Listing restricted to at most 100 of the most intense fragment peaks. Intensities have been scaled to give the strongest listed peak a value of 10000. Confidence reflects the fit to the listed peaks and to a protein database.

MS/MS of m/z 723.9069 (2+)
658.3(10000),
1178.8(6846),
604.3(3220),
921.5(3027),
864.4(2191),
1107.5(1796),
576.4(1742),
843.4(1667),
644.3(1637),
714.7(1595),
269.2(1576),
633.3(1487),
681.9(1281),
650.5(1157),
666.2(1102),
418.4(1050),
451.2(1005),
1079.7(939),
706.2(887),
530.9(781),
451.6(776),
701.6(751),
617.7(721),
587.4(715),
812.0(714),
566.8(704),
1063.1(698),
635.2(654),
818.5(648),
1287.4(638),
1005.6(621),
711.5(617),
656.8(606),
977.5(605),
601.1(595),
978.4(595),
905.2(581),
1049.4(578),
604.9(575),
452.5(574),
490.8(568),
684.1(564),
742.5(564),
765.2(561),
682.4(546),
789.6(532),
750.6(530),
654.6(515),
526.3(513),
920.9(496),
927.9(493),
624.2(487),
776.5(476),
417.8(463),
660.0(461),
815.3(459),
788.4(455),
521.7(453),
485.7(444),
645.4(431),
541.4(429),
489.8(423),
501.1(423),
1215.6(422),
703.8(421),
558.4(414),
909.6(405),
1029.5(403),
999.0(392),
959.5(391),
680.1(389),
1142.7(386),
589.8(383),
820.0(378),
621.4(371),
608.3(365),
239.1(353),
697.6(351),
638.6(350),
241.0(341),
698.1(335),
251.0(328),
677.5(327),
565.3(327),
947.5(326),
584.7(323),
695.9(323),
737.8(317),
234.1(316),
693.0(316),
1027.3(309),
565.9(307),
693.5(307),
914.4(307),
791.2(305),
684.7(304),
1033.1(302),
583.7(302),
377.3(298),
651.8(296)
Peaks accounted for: y2 269.2; y4 526.3; y7 843.4; y9 1029.5; b1 418.4; b3 604.3; b5 864.4; b6 921.5; b7 1107.5; b8 1178.8; b9(2+) 658.3; a3 576.4; a7 1079.7; p-H2O(2+) 714.7
Call: [+304.2071]-LADLFGWAHL - very strong, 99%
Molecular formula: C64[13C]7H104N14[15N]2O16
Theoretical neutral mass: 1445.7992 Da
Precursor error: +0.0 ppm
Explained intensity: 45%
Bond coverage: 7 of 9
Source protein: Gamma-adducin (Add3, Q9QYB5)
Residues: 147-156
Peptide ends: one end was not made by the enzyme
Order not shown by the fragments: A2-D3, L4-F5

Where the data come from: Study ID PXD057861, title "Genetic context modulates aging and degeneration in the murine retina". The sample is from Mus musculus. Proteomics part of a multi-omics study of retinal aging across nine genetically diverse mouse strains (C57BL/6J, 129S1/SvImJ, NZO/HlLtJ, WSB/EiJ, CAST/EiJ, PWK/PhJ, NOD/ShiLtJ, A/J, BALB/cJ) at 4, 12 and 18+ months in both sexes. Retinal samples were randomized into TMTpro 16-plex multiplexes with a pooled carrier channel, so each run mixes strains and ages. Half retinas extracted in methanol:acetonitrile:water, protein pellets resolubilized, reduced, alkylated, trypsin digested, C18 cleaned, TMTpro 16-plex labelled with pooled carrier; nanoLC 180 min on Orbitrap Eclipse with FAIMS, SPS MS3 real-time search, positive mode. The proteins were cleaved with trypsin. Acquired on Orbitrap Eclipse with CID. Fragment masses are of low resolution, good to about 0.5 m/z.